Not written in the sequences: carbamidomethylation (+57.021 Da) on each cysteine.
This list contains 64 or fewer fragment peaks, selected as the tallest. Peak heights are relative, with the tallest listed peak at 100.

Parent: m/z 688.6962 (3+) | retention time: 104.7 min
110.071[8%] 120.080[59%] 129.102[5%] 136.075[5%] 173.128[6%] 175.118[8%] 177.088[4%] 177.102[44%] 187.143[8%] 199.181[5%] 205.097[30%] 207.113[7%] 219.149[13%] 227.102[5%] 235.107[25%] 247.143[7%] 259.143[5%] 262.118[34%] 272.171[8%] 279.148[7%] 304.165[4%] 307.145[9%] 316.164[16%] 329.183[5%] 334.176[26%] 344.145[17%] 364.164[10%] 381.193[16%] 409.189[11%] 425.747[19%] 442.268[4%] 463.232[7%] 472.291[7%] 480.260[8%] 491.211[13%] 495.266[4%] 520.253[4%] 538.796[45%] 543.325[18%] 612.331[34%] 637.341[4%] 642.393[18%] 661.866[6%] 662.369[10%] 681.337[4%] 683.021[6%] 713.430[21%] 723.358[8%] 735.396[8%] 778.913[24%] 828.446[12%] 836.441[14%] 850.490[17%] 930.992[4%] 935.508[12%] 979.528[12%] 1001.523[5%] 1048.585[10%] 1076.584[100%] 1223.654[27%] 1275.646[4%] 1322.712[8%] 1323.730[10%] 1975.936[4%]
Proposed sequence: GFGFVSFVFPEHAVASLPR (99%)
Modified residues: none
Molecular formula: C100H142N24O24
Theoretical neutral mass: 2063.0629 Da
Intensity explained: 78%
Protein match: RNA recognition motif-containing protein (TGME49_318690, S8GSA5)
Stretches of unproven order: G1-F2, S16-L17
Fragment annotation:
| m/z | ion |
|---|---|
| 1076.584 | y10 |
| 120.080 | immonium F |
| 538.796 | y10 2+ |
| 177.102 | a2 |
| 612.331 | y11 2+ |
| 262.118 | b3 |
| 205.097 | b2 |
| 1223.654 | y11 |
| 334.176 | int FVS |
| 235.107 | int SF |
| 778.913 | y14 2+ |
| 713.430 | y7 |
| 425.747 | y8 2+ |
| 543.325 | y5 |
| 642.393 | y6 |
| 850.490 | y8 |
| 381.193 | a4 |
| 316.164 | int FVS-H2O |
| 219.149 | int FV-CO |
| 979.528 | y9 |
| 828.446 | y15 2+ |
| 409.189 | b4 |
| 364.164 | int PEH |
| 272.171 | y2 |
| 735.396 | y13 2+ |
| 175.118 | y1 |
| 1322.712 | y12 |
| 110.071 | immonium H |
| 207.113 | int SF-CO |
| 247.143 | int FV |
| 472.291 | y4 |
| 661.866 | y12 2+ |
| 683.021 | precursor-NH3 3+ |
| 329.183 | int AVAS |
| 227.102 | int PE |
| 304.165 | int GFV |

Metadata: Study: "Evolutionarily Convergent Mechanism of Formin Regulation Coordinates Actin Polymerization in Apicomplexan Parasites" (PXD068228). The sample derives from Toxoplasma gondii ME49. Conditions of this sample: strain: ME49; extract: in-gel tryptic digest. Protease: trypsin. MS used: Orbitrap Eclipse.